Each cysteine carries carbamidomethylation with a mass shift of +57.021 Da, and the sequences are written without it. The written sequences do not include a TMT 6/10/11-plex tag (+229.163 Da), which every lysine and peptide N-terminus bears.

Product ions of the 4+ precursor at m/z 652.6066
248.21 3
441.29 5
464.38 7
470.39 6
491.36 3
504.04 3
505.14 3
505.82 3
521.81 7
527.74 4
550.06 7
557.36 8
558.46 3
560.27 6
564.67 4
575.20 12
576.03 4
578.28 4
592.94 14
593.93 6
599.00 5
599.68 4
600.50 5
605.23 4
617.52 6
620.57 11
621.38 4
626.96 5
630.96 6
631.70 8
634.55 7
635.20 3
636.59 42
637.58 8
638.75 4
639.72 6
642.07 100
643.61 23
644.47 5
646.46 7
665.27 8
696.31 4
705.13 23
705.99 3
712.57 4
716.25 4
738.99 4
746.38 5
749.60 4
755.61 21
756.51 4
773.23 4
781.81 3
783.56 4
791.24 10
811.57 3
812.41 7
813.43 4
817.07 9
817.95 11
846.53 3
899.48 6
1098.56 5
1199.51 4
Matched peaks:
592.94,y(10)++
636.59,y(11)++ +S
705.13,y(12)++ +H
791.24,y(14)++ +AT
491.36,b(3) +GGF
578.28,b(4) +S
665.27,b(5) +S
812.41,b(6) +F
899.48,b(7) +S
1098.56,b(9) +QA
1199.51,b(10) +T
712.57,b(12)++ +HS
783.56,b(14)++ +AA
560.27,b(4)-H2O
755.61,y(13)++ or y(20)+++
813.43,b(6) isotope
Proposed peptide: GGFSSFSQATHSAAGAVVSKPR
Reliability: 99%
Could also be: none close
Formula: C109[13C]8H185N31[15N]2O34; Monoisotopic mass: 2606.3971 Da; Error: +0.1 ppm; Explained intensity: 31%; Backbone bonds with an ion: 11 of 21; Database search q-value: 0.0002; Organism: Homo sapiens; Measured neutral mass: 2606.397 Da; Stretches of unproven order: G1-F3, G15-R22

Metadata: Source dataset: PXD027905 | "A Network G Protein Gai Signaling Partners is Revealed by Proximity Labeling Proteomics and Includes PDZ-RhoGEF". Derived from Homo sapiens. Cleavage enzyme: trypsin. Instrument and fragmentation method: Orbitrap Fusion, CID. The fragment scans are low resolution (about ±0.5 m/z).